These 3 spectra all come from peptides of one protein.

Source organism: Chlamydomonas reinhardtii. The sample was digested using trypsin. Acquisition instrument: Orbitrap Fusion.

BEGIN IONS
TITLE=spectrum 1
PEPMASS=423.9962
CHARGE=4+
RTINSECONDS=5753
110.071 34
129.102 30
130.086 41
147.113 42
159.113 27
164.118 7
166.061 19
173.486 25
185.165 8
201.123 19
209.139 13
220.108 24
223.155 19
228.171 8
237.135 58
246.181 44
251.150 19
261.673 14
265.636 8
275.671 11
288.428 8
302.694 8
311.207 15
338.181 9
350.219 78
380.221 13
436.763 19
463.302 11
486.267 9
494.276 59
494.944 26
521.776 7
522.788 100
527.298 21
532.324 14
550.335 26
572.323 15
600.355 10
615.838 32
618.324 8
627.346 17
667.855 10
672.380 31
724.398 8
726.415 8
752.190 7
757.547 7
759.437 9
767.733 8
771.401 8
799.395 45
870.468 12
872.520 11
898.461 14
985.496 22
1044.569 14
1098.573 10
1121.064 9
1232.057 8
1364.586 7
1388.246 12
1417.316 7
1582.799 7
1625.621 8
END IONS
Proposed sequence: LVHISVGDILRDEVK
Match probability: 99%
Assigned peaks:
y9(2+)	522.79
b3	350.22
y8(2+)	494.28
VH internal	237.14
y2	246.18
y1	147.11
y1-NH3	130.09
immonium H	110.07
y11(2+)	615.84
y12(2+)	672.38
y1-H2O	129.10
b5	550.34
y14(3+)	527.30
HI-CO internal	223.16
y7(2+)	436.76
HI internal	251.15
IS internal	201.12
y10(2+)	572.32
b5-H2O	532.32
y9	1044.57
y6(2+)	380.22
VH-CO internal	209.14
b4	463.30
b5(2+)	275.67
y7	872.52
HIS internal	338.18
y6	759.44
b13(2+)	724.40
a2	185.17
y2-H2O	228.17

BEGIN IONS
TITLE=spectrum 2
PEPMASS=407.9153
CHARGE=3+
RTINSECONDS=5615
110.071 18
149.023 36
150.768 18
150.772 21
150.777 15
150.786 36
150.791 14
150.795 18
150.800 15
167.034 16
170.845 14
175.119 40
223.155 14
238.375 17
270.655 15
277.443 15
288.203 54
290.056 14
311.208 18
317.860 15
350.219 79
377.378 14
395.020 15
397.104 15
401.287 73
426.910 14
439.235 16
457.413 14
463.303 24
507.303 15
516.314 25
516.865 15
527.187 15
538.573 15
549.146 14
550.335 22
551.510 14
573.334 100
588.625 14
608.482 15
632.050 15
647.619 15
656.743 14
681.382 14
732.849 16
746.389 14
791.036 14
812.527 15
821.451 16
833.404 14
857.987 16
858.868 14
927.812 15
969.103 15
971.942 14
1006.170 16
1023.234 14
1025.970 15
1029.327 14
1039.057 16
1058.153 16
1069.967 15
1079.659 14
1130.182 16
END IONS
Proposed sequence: LVHISVGDILR
Match probability: 99%
Assigned peaks:
y5	573.33
b3	350.22
y3	401.29
y2	288.20
y1	175.12
y4	516.31
b4	463.30
b5	550.34
immonium H	110.07
b8	821.45

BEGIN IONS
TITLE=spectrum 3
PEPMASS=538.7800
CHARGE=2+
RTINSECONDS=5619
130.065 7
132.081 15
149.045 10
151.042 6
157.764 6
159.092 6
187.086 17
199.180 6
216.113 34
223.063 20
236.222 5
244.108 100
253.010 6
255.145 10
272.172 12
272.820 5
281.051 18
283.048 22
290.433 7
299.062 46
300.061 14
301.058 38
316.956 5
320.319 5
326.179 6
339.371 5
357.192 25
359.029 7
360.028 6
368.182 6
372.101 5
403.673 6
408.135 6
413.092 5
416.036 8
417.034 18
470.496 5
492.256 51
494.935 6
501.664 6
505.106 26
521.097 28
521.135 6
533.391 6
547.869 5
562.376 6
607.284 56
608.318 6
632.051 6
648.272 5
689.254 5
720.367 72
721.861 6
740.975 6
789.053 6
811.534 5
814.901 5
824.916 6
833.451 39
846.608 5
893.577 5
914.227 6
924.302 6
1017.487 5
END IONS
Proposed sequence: GWLLDGYPR
Match probability: 99%
Assigned peaks:
b2	244.11
y6	720.37
y5	607.28
y4	492.26
y7	833.45
a2	216.11
b3	357.19
y2	272.17
y2-NH3	255.15
immonium W	159.09

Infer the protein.
adenylate kinase (CHLRE_12g494850v5, A8JDN2).

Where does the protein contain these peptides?
LVHISVGDILR (60-70), LVHISVGDILRDEVK (60-74), GWLLDGYPR (115-123).

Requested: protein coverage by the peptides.
Residue count: 24 covered of 264 total (9%).